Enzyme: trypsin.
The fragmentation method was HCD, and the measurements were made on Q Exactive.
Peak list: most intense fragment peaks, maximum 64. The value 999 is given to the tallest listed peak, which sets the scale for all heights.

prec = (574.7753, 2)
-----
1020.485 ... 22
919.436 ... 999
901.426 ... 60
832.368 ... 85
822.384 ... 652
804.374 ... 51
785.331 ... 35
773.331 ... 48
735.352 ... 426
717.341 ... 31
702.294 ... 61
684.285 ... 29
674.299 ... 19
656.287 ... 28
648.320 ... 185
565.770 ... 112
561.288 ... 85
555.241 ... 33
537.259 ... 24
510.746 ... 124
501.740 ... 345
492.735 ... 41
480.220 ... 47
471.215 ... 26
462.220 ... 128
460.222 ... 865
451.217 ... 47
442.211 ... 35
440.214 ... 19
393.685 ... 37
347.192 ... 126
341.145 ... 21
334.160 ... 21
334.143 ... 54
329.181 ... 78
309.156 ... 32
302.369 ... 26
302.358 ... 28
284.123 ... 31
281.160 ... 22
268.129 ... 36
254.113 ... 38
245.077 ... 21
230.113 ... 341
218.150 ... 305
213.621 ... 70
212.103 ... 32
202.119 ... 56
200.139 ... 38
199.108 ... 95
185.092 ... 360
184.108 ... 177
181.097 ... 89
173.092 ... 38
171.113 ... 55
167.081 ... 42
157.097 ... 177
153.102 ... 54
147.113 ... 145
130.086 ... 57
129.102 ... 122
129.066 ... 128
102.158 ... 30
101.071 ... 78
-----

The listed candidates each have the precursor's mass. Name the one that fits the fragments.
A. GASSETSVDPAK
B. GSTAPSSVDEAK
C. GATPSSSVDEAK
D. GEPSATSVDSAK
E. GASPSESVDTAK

C, GATPSSSVDEAK.

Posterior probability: 0.99
Assigned peaks: y9 (919.436) | y9^2 (460.222) | y8 (822.384) | y7 (735.352) | int(PS) (185.092) | y10-H2O^2 (501.740) | b3 (230.113) | y2 (218.150) | y6 (648.320) | int(PS-CO) (157.097) | y1 (147.113) | y4 (462.220) | b2 (129.066) | y3 (347.192) | y10^2 (510.746) | y1-H2O (129.102) | parent-H2O^2 (565.770) | int(TP) (199.108) | int(TP-H2O) (181.097) | y5 (561.288) | a2 (101.071) | y3-H2O (329.181) | y9-H2O (901.426) | y1-NH3 (130.086) | a3 (202.119) | int(TP-CO) (171.113) | y8-H2O (804.374) | y9-H2O^2 (451.217) | int(PS-H2O) (167.081) | int(AT) (173.092) | y2-H2O (200.139) | b4-H2O (309.156) | b3-H2O (212.103) | y7-H2O (717.341) | y11-H2O^2 (537.259) | y10 (1020.485) | int(DE) (245.077)